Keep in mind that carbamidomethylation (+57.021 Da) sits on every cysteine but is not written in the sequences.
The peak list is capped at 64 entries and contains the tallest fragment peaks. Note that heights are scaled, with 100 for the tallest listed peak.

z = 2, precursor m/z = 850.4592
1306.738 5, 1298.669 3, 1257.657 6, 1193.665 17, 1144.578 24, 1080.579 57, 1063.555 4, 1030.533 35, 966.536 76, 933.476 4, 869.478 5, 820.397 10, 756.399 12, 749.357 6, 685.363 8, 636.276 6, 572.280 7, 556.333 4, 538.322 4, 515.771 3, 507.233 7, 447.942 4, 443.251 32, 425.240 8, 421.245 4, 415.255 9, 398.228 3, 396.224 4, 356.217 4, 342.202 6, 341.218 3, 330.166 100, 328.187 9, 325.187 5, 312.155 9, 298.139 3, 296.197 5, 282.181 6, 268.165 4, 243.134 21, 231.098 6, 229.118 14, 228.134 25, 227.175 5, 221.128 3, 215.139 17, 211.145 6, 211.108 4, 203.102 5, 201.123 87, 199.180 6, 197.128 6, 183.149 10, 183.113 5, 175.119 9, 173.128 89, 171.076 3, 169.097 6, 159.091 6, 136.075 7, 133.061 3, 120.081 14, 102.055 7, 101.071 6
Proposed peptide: TVELINPIAIEQGM(ox)R 99%
Chemical formula: C73H126N20O24S
Theoretical neutral mass: 1698.8975 Da
Share of listed intensity explained: 89%
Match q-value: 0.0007
Source protein: Elongation factor Tu (tuf, P33171)
Position in protein: 375-389
Protein's organism: Synechococcus elongatus
Neutral mass: 1698.904 Da
Specificity: one end was not made by the enzyme
Residues the ladder does not order: T1-V2, Q12-M14
Peak labels:
1306.738 5 (y12-CH4SO), 1298.669 3 (?), 1257.657 6 (y11), 1193.665 17 (b11), 1144.578 24 (y10), 1080.579 57 (y10-CH4SO), 1063.555 4 (?), 1030.533 35 (y9), 966.536 76 (y9-CH4SO), 933.476 4 (y8), 869.478 5 (y8-CH4SO), 820.397 10 (y7), 756.399 12 (y7-CH4SO), 749.357 6 (y6), 685.363 8 (y6-CH4SO), 636.276 6 (y5), 572.280 7 (y5-CH4SO), 556.333 4 (b5), 538.322 4 (b5-H2O), 515.771 3 (y9++), 507.233 7 (y4), 447.942 4 (?), 443.251 32 (b4), 425.240 8 (b4-H2O), 421.245 4 (?), 415.255 9 (a4), 398.228 3 (?), 396.224 4 (internal-NPIA), 356.217 4 (internal-ELI), 342.202 6 (internal-VEL), 341.218 3 (internal-LIN), 330.166 100 (b3), 328.187 9 (?), 325.187 5 (internal-INP), 312.155 9 (b3-H2O), 298.139 3 (?), 296.197 5 (?), 282.181 6 (internal-PIA), 268.165 4 (?), 243.134 21 (internal-EL), 231.098 6 (?), 229.118 14 (internal-VE), 228.134 25 (internal-IN), 227.175 5 (internal-LI), 221.128 3 (?), 215.139 17 (internal-EL-CO), 211.145 6 (internal-PI), 211.108 4 (internal-VE-H2O), 203.102 5 (?), 201.123 87 (b2), 199.180 6 (internal-LI-CO), 197.128 6 (?), 183.149 10 (internal-PI-CO), 183.113 5 (b2-H2O), 175.119 9 (y1), 173.128 89 (a2), 171.076 3 (?), 169.097 6 (?), 159.091 6 (?), 136.075 7 (?), 133.061 3 (?), 120.081 14 (?), 102.055 7 (immonium E), 101.071 6 (immonium Q)

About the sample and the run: The sample was obtained from Synechococcus elongatus PCC 7942 = FACHB-805. The sample: strain: PCC 7942; material: isolated thylakoid membranes; genotype: wild type; medium: BG11; treatment: growth light (40 µmol photons m-2 s-1); time: 14 days. Digest: trypsin. Acquired on Q Exactive.